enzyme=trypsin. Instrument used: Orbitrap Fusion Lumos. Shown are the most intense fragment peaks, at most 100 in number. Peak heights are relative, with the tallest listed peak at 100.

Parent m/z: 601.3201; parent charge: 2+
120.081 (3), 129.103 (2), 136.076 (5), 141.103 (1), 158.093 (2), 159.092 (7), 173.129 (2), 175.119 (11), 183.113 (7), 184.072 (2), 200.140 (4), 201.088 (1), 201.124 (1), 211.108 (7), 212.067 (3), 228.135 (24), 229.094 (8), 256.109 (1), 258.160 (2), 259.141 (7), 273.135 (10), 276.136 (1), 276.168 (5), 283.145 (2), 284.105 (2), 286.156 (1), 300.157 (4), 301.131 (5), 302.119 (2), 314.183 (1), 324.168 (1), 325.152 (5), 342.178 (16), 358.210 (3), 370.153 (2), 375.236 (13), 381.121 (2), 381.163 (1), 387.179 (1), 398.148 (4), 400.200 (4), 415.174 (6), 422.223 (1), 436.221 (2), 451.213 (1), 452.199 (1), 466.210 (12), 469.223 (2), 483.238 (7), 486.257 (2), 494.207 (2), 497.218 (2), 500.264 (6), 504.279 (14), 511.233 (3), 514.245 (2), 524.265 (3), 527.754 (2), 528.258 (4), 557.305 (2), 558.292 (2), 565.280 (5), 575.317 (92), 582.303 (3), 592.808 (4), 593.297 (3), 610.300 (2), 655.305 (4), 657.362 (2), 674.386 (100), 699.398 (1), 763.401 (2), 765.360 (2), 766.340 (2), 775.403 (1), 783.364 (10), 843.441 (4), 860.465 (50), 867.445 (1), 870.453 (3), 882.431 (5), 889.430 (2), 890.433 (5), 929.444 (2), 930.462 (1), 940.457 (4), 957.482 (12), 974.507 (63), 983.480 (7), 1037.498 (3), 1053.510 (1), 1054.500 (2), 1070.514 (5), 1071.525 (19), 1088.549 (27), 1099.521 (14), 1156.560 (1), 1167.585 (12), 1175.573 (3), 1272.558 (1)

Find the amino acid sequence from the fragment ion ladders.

Taking the precursor at m/z 601.3201 with its charge of 2+, we get a neutral mass of 1200.626 Da.

The y series goes from the C-terminus, and its starting value is water plus a proton (19.018):
y1 175.119: +156.101 = R
y2 276.168: +101.049 = T
y3 375.236: +99.068 = V
y4 504.279: +129.043 = E
y5 575.317: +71.038 = A
y6 674.386: +99.069 = V
y7 860.465: +186.079 = W
y8 974.507: +114.042 = N
y9 1088.549: +114.042 = N
What is left from the last y ion to MH+: 113.08 = L/I

b fragments, read from the N-terminus, starting with one proton (1.007):
b2 228.135: +227.128 = a gap that could be A + R, or L/I + N, or Q + V
b3 342.178: +114.043 = N
b4 528.258: +186.080 = W

The peptide that matches is INNWVAEVTR, with a calculated mass of 1200.625 Da. Telling L from I takes more than these masses.

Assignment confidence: 99%
Ion assignments: 175.119 (y1), 276.168 (y2), 375.236 (y3), 504.279 (y4), 575.317 (y5), 674.386 (y6), 860.465 (y7), 974.507 (y8), 1088.549 (y9), 228.135 (b2), 342.178 (b3), 528.258 (b4), 158.093 (y1-NH3), 258.160 (y2-H2O), 259.141 (y2-NH3), 358.210 (y3-NH3), 557.305 (y5-H2O), 558.292 (y5-NH3), 657.362 (y6-NH3), 843.441 (y7-NH3), 422.223 (y7-NH3++), 957.482 (y8-NH3), 1071.525 (y9-NH3), 211.108 (b2-NH3), 324.168 (b3-H2O), 325.152 (b3-NH3), 511.233 (b4-NH3), 610.300 (b5-NH3), 200.140 (a2), 314.183 (a3), 500.264 (a4), 592.808 (p-NH3++), 173.129 (internal VT-CO), 183.113 (internal VT-H2O), 201.088 (internal AE), 201.124 (internal VT), 229.094 (internal NN), 273.135 (internal NW-CO), 286.156 (internal WV), 300.157 (internal VAE), 301.131 (internal NW), 400.200 (internal NWV), 415.174 (internal NNW), 514.245 (internal NNWV), 159.092 (immonium W)